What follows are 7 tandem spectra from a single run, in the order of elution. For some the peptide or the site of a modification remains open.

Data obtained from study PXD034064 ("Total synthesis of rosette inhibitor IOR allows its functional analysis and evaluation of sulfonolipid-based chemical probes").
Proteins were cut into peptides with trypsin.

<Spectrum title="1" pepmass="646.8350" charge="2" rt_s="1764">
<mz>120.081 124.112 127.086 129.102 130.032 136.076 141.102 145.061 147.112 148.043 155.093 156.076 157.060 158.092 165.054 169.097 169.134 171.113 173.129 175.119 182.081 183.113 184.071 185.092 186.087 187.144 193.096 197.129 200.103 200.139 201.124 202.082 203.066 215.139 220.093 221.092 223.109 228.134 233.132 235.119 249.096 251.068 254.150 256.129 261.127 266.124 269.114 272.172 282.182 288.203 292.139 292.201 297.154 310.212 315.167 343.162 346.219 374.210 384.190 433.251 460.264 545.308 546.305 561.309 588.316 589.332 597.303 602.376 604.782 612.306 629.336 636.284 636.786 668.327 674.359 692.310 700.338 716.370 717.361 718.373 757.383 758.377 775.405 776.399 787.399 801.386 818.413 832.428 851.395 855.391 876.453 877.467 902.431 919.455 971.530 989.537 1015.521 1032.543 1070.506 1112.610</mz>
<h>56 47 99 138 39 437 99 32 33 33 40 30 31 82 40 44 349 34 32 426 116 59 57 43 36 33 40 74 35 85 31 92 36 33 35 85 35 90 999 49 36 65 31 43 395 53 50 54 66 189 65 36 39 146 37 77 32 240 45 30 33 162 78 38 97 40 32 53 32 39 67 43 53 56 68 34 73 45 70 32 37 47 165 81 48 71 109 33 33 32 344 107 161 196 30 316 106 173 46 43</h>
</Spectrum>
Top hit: M[Oxidation]ILTTEQNK[Carbamyl]R
Probability: 0.90
Also possible: none found
Assignments:
| m/z | ion |
|---|---|
| 158.092 | y1-NH3 |
| 175.119 | y1 |
| 197.129 | b2-CH4SO |
| 233.132 | a2 |
| 261.127 | b2 |
| 310.212 | b3-CH4SO |
| 346.219 | y2 |
| 374.210 | b3 |
| 460.264 | y3 |
| 588.316 | y4 |
| 700.338 | y5-NH3 |
| 717.361 | y5 |
| 801.386 | y6-NH3 |
| 818.413 | y6 |
| 902.431 | y7-NH3 |
| 919.455 | y7 |
| 1015.521 | y8-NH3 |
| 1032.543 | y8 |

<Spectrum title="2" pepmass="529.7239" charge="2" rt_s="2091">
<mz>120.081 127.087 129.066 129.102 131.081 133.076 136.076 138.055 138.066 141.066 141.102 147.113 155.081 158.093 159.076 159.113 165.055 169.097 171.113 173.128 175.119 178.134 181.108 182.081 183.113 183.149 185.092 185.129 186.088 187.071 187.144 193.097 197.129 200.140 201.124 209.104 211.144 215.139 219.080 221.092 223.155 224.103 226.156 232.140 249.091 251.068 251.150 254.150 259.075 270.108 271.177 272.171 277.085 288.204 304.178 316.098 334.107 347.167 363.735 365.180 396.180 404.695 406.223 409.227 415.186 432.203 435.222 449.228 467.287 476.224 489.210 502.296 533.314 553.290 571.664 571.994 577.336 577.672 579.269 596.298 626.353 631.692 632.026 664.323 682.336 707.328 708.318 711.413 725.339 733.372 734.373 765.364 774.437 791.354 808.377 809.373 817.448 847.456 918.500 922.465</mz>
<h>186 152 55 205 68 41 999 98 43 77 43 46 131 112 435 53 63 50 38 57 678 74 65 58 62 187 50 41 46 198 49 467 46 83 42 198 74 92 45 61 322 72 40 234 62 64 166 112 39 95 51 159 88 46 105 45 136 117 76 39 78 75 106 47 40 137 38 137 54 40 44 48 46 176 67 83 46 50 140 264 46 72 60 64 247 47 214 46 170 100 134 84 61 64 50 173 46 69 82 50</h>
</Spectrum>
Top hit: DAM[+15.9949]EFCK[+43.0058]R
Probability: 0.40
Also possible: none found
Assignments:
| m/z | ion |
|---|---|
| 120.081 | imm F |
| 158.093 | y1-NH3 |
| 159.076 | a2 |
| 175.119 | y1 |
| 187.071 | b2 |
| 270.108 | b3-CH4SO |
| 316.098 | b3-H2O |
| 334.107 | b3 |
| 432.203 | y3-NH3 |
| 449.228 | y3 |
| 579.269 | y4-NH3 |
| 596.298 | y4 |
| 707.328 | y5-H2O |
| 708.318 | y5-NH3 |
| 725.339 | y5 |
| 808.377 | y6-CH4SO |

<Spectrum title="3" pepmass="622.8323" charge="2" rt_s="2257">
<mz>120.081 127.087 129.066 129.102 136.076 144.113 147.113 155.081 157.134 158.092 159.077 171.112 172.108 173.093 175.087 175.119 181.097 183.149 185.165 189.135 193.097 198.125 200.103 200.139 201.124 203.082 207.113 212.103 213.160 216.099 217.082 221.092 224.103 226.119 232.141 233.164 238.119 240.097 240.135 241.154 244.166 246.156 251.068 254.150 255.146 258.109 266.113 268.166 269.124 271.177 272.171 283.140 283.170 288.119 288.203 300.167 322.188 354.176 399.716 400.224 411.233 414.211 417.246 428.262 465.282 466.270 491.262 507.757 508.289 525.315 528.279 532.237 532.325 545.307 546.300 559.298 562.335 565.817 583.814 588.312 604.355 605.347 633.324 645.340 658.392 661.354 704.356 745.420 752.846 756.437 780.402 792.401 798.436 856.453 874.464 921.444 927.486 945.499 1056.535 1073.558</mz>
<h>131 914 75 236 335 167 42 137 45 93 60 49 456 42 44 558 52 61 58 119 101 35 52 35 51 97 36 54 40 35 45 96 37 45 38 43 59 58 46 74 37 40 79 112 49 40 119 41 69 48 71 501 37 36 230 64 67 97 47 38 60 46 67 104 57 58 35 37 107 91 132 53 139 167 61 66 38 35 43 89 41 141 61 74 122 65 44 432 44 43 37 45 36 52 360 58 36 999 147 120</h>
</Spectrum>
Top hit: [Carbamyl]-KQAESIQELR
Probability: 0.60
Also possible: K[Carbamyl]QAESIQELR [0.30]
Assignments (top candidate):
| m/z | ion |
|---|---|
| 144.113 | a1 |
| 158.092 | y1-NH3 |
| 172.108 | b1 |
| 175.119 | y1 |
| 200.103 | int. QA |
| 201.124 | int. SI |
| 217.082 | int. ES |
| 240.097 | int. QE-H2O |
| 258.109 | int. QE |
| 271.177 | y2-NH3 |
| 272.171 | a2 |
| 283.140 | b2-NH3 |
| 288.119 | int. AES |
| 288.203 | y2 |
| 300.167 | b2 |
| 354.176 | b3-NH3 |
| 400.224 | y3-NH3 |
| 417.246 | y3 |
| 528.279 | y4-NH3 |
| 545.307 | y4 |
| 658.392 | y5 |
| 745.420 | y6 |
| 856.453 | y7-H2O |
| 874.464 | y7 |
| 927.486 | y8-H2O |
| 945.499 | y8 |
| 1056.535 | y9-NH3 |
| 1073.558 | y9 |

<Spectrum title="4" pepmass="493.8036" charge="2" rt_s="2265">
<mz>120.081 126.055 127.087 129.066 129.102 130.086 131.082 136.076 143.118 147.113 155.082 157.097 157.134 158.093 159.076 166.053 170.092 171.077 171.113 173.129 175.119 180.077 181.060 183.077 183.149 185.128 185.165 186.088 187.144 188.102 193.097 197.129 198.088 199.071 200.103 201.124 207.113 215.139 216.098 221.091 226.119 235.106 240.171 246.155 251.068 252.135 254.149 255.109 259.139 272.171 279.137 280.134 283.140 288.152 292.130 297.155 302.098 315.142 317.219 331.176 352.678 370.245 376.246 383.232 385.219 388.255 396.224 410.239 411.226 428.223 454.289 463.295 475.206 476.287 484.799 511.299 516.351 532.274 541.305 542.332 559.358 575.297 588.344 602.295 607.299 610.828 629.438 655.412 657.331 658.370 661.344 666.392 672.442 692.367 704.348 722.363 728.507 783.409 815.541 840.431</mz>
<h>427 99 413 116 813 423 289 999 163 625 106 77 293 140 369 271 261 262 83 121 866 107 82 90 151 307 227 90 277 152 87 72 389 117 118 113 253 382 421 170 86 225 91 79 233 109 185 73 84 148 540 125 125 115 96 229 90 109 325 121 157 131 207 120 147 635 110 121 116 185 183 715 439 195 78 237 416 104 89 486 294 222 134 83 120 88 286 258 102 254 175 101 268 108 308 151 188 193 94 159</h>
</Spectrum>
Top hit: QSVIK[Carbamyl]AGIK
Probability: 0.90
Also possible: none found
Assignments:
| m/z | ion |
|---|---|
| 129.102 | y1-H2O |
| 130.086 | y1-NH3 |
| 147.113 | y1 |
| 188.102 | a2 |
| 198.088 | b2-H2O |
| 199.071 | b2-NH3 |
| 216.098 | b2 |
| 297.155 | b3-H2O |
| 317.219 | y3 |
| 370.245 | y4-H2O |
| 388.255 | y4 |
| 410.239 | b4-H2O |
| 411.226 | b4-NH3 |
| 484.799 | prec-H2O++ |
| 542.332 | y5-NH3 |
| 559.358 | y5 |
| 655.412 | y6-NH3 |
| 672.442 | y6 |

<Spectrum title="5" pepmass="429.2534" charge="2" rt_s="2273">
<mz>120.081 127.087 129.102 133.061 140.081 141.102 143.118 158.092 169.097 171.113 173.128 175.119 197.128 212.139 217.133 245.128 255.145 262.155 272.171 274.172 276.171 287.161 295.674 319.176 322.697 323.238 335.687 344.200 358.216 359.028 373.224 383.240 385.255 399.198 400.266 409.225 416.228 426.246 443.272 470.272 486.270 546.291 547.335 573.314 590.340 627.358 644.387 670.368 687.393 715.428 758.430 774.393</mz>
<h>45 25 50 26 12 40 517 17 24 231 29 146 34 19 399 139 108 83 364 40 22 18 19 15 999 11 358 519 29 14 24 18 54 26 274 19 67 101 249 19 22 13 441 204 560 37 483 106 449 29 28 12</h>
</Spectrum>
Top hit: VAPFK[Carbamyl]PR
Probability: 0.90
Also possible: none found
Assignments:
| m/z | ion |
|---|---|
| 120.081 | imm F |
| 141.102 | int. AP-CO |
| 143.118 | a2 |
| 158.092 | y1-NH3 |
| 169.097 | int. AP |
| 171.113 | b2 |
| 175.119 | y1 |
| 217.133 | int. PF-CO |
| 245.128 | int. PF |
| 255.145 | y2-NH3 |
| 272.171 | y2 |
| 287.161 | y4-NH3++ |
| 295.674 | y4++ |
| 319.176 | int. FK[Carbamyl] |
| 335.687 | y5-NH3++ |
| 344.200 | y5++ |
| 416.228 | int. PFK[Carbamyl] |
| 426.246 | y3-NH3 |
| 443.272 | y3 |
| 573.314 | y4-NH3 |
| 590.340 | y4 |
| 670.368 | y5-NH3 |
| 687.393 | y5 |
| 758.430 | y6 |

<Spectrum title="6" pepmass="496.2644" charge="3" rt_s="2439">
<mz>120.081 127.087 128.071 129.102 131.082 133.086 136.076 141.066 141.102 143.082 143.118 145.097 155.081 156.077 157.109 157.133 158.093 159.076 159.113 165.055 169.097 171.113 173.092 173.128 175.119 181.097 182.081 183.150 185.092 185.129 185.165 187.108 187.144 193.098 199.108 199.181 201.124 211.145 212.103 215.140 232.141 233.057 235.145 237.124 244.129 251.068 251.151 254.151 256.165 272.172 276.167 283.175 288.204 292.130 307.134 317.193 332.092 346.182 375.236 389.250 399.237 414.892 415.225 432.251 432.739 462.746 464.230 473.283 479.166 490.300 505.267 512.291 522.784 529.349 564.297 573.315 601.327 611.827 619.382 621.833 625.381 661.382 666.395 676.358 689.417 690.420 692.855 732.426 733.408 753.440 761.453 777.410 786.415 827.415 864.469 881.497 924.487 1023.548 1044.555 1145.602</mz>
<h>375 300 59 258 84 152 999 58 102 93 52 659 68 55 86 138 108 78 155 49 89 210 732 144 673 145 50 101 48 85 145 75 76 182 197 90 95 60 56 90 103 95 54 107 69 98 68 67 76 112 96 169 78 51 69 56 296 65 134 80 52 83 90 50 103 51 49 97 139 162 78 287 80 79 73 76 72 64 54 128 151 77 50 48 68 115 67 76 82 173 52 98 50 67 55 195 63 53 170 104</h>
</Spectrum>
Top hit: TAAPTYQQLHSLR isolated at M+1
Probability: 0.99
Also possible: none found
Assignments:
| m/z | ion |
|---|---|
| 136.076 | imm Y |
| 141.102 | int. AP-CO |
| 143.082 | int. AA |
| 145.097 | a2 |
| 155.081 | b2-H2O |
| 157.109 | y1-H2O |
| 158.093 | y1-NH3 |
| 169.097 | int. AP |
| 171.113 | int. PT-CO |
| 173.092 | b2 |
| 173.128 | int. SL-CO |
| 175.119 | y1 |
| 181.097 | int. PT-H2O |
| 199.108 | int. PT |
| 201.124 | int. SL |
| 244.129 | b3 |
| 251.151 | int. LH |
| 288.204 | y2 |
| 292.130 | int. YQ |
| 375.236 | y3 |
| 414.892 | y10+++ |
| 415.225 | y10+++ 13C |
| 432.251 | y7-H2O++ |
| 432.739 | y7-NH3++ |
| 512.291 | y4 |
| 522.784 | y8++ |
| 564.297 | y9-H2O++ |
| 573.315 | y9++ |
| 621.833 | y10++ |
| 625.381 | y5 |
| 753.440 | y6 |
| 864.469 | y7-NH3 |
| 881.497 | y7 |
| 1044.555 | y8 |
| 1145.602 | y9 |

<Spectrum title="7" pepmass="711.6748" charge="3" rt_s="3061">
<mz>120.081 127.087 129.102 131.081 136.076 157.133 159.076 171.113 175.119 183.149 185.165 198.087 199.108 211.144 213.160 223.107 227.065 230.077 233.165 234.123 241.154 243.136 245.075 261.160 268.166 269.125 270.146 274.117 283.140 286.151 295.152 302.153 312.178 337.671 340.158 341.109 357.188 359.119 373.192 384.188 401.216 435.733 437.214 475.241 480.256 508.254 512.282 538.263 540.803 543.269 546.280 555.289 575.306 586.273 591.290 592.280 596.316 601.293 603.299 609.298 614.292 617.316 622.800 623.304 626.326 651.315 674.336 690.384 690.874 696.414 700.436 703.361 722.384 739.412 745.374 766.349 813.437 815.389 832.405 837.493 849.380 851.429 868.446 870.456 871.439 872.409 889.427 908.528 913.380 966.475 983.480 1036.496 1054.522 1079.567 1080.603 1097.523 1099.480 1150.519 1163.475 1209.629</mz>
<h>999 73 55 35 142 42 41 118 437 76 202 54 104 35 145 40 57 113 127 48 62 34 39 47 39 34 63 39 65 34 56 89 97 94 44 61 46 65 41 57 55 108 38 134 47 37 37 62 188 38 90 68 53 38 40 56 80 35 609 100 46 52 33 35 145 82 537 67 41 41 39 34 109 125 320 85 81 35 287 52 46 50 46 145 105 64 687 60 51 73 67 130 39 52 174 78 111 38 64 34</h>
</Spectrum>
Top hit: TPANK[Carbamyl]AIEDNFGSAAGAYHR
Probability: 0.55
Also possible: none found
Assignments:
| m/z | ion |
|---|---|
| 120.081 | imm F |
| 131.081 | int. SA-CO |
| 136.076 | imm Y |
| 159.076 | int. SA |
| 171.113 | a2 |
| 175.119 | y1 |
| 199.108 | b2 |
| 227.065 | int. ED-H2O |
| 230.077 | int. DN |
| 243.136 | int. IE |
| 245.075 | int. ED |
| 270.146 | b3 |
| 283.140 | int. PAN |
| 286.151 | int. NK[Carbamyl] |
| 295.152 | y2-NH3 |
| 302.153 | y5++ |
| 312.178 | y2 |
| 337.671 | y6++ |
| 341.109 | int. EDN-H2O |
| 357.188 | int. ANK[Carbamyl] |
| 359.119 | int. EDN |
| 373.192 | y7++ |
| 384.188 | b4 |
| 475.241 | y3 |
| 538.263 | b5-NH3 |
| 546.280 | y4 |
| 555.289 | b5 |
| 586.273 | y5-NH3 |
| 603.299 | y5 |
| 609.298 | b6-NH3 |
| 622.800 | b11++ |
| 623.304 | b11++ 13C |
| 626.326 | b6 |
| 651.315 | b12++ |
| 674.336 | y6 |
| 722.384 | b7-NH3 |
| 739.412 | b7 |
| 745.374 | y7 |
| 832.405 | y8 |
| 851.429 | b8-NH3 |
| 868.446 | b8 |
| 872.409 | y9-NH3 |
| 889.427 | y9 |
| 983.480 | b9 |
| 1036.496 | y10 |
| 1097.523 | b10 |